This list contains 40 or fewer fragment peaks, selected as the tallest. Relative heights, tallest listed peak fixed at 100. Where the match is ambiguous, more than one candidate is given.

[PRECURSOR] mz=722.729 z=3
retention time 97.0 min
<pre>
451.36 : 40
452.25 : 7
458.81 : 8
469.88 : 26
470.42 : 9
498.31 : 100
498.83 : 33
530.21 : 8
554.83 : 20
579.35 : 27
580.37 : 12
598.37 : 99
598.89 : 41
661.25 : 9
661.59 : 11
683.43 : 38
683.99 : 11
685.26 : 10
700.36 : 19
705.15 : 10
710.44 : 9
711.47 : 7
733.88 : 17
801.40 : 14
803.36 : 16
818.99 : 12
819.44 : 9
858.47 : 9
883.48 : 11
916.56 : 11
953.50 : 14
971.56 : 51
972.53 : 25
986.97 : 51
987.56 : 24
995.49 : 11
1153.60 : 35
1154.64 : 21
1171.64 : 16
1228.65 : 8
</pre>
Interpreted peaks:
y1 +K[TMTpro] 451.36
y2 +Q 579.35
y5^2 +PDF 469.88
y6 +G 995.49
y6^2 498.31
y7^2 +I 554.83
y8^2 +S 598.37
y10^2 +GL 683.43
y11^2 +T 733.88
y13^2 +GL 818.99
y14^2 +E 883.48
b4 530.21
b6 +GL 700.36
b7 +T 801.40
b8 +G 858.47
b9 +L 971.56
b11 +SI 1171.64
b12 +G 1228.65
b9-18 953.50
b11-18 1153.60
y1+i 452.25
y2+i 580.37
b9+i 972.53
b11-18+i 1154.64
Proposed peptides:
1. TWIEGLTGLSIGPDFQK[TMTpro] [0.99]
Mods: a TMTpro tag on K17
Molecular formula: C94[13C]7H157N21[15N]2O29
Bonds covered: 11 of 16
Source protein: Calponin-2 (CNN2, Q99439)
Residues: 36-52
Species: Homo sapiens
Neutral mass: 2165.165 Da
Stretches of unproven order: T1-I3, G5-L6, P13-F15

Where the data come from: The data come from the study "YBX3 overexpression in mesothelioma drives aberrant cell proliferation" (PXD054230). Derived from Homo sapiens. Experimental condition: material: cultured cells; mixed conditions: mesothelioma patient-derived cell lines 7T, 8T, 13T and healthy primary control cells. For digestion, trypsin was used. Mass spectrometer: Orbitrap Fusion Lumos. Fragmentation method: CID. The fragment scans are low resolution (about ±0.5 m/z).